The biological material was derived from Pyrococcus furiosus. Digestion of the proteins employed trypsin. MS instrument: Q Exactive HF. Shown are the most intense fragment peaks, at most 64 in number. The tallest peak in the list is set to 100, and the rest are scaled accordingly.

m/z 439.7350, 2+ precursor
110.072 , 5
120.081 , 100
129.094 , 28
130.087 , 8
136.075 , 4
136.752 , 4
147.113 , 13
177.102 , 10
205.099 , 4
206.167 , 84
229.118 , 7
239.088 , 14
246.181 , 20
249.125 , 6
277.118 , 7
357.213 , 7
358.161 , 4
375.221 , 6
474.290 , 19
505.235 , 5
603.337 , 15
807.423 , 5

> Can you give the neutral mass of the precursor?
877.455 Da, i.e. (m/z − 1.00728) × 2.

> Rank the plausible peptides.
AGFEVEVK (secure, 99%)

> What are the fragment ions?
[(147.113, "y1"), (246.181, "y2"), (375.221, "y3"), (474.290, "y4"), (603.337, "y5"), (807.423, "y7"), (130.087, "y1-NH3"), (357.213, "y3-H2O"), (177.102, "int(GF-CO)"), (205.099, "int(GF)"), (229.118, "int(EV)"), (249.125, "int(FE-CO)"), (277.118, "int(FE)"), (358.161, "int(EVE)"), (120.081, "imm(F)")]

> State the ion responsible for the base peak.
The peak at m/z 120.081 is imm(F): the immonium ion of phenylalanine.

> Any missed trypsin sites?
No.

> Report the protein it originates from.
Solute-binding protein family 5 domain-containing protein (PF0190, Q8U499), residues 570 to 577.

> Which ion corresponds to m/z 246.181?
mz=246.181; ion=y2; description=the last 2 residues (VK), charge 1+